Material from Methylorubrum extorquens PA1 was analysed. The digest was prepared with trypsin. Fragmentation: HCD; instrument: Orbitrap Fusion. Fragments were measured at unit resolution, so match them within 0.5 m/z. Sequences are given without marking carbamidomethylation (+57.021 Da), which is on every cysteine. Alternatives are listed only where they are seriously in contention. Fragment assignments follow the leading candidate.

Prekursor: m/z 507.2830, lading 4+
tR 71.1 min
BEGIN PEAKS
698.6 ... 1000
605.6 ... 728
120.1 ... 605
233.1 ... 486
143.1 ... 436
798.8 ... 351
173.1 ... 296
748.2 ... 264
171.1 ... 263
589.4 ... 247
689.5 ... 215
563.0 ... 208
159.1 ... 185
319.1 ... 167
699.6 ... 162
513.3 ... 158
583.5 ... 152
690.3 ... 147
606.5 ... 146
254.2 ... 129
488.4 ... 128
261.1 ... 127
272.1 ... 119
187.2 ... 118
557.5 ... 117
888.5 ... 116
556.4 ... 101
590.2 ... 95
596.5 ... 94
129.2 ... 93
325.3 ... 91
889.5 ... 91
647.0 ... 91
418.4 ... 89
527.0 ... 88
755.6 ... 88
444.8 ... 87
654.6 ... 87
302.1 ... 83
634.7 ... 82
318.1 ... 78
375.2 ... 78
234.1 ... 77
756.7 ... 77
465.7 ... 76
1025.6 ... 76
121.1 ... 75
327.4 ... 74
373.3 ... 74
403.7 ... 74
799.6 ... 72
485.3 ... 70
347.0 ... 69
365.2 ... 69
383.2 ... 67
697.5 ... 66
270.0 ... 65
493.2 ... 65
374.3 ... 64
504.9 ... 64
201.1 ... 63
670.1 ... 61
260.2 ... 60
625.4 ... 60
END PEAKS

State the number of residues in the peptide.
Number of residues: 19.

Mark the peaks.
120.1 immonium F; 233.1 a(2); 261.1 b(2); 318.1 b(3); 444.8 y(8)++; 488.4 y(4); 513.3 y(9)++; 563.0 y(10)++; 589.4 b(12)-H2O++ or y(17)+++; 670.1 y(12)++; 689.5 y(13)-H2O++; 698.6 y(13)++; 748.2 y(14)++; 798.8 y(15)++ or b(16)++; 888.5 y(8); 1025.6 y(9)

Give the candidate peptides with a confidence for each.
FLGLTVGTIVHGLDDGQRK
Chance of being right: 0.99